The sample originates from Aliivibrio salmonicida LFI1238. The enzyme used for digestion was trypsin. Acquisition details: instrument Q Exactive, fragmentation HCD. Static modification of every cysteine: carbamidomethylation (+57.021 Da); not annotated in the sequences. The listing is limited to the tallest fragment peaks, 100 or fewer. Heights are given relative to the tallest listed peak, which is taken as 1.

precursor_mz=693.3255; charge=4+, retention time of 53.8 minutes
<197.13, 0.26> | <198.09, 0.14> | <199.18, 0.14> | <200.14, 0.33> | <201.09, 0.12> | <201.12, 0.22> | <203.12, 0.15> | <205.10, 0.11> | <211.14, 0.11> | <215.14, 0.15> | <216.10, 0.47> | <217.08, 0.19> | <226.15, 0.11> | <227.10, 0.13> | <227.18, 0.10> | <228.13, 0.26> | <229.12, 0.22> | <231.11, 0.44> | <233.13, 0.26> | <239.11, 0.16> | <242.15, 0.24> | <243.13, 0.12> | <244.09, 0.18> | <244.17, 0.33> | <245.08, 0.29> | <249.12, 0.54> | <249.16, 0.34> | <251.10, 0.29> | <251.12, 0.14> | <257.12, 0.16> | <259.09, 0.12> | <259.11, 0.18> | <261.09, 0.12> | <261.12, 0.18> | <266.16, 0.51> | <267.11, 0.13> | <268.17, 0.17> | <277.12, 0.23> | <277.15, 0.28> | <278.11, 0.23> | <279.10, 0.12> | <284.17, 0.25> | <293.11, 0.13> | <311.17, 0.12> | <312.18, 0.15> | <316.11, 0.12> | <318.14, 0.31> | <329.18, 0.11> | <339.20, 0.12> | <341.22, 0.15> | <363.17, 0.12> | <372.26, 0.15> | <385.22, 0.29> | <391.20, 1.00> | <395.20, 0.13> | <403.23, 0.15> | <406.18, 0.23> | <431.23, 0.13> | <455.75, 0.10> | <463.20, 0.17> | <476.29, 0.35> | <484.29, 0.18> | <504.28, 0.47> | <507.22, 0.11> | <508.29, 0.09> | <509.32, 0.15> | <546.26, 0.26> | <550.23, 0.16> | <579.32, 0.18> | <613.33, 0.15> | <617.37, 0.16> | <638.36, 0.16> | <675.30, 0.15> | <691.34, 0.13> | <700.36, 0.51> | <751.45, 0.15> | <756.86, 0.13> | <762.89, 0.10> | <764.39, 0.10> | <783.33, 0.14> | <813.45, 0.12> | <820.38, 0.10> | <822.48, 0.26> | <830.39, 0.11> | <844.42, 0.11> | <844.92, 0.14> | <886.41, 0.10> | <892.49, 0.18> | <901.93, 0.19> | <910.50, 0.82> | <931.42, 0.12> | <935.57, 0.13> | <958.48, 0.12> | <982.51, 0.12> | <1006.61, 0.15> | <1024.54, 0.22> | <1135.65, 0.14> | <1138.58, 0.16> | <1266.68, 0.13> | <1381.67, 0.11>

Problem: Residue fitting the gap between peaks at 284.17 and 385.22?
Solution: Taking the difference yields 101.05, in agreement with threonine (T), residue mass 101.05.

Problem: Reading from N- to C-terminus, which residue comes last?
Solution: Lysine (K)

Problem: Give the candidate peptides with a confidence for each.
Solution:
1. EFFGSSQLSQFMDQNNPLSEVTHK, probability 99%

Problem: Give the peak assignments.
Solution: 249.12 = a2 | 259.11 = b2-H2O | 266.16 = y2-H2O | 277.12 = b2 | 284.17 = y2 | 311.17 = int(SQL-H2O) | 329.18 = int(SQL) | 363.17 = int(SQF) | 385.22 = y3 | 406.18 = b3-H2O | 455.75 = y8 2+ | 463.20 = b4-H2O | 484.29 = y4 | 550.23 = b5-H2O | 613.33 = y5 | 691.34 = y12 2+ | 700.36 = y6 | 756.86 = y13 2+ | 783.33 = b7 | 813.45 = y7 | 830.39 = y14 2+ | 892.49 = y8-H2O | 910.50 = y8 | 1024.54 = y9 | 1138.58 = y10 | 1381.67 = y12
Likely also present: LYNIIPYGIDEAGQIDYEEMEALAIEHKPK (5+, m/z 693.35): 244.17 = y2 | 277.15 = b2 | 372.26 = y3 | 391.20 = b3 | 504.28 = b4 | 509.32 = y4 | 617.37 = b5 | 638.36 = y5 | 751.45 = y6 | 822.48 = y7 | 935.57 = y8 | 1006.61 = y9 | 1135.65 = y10 | 1266.68 = y11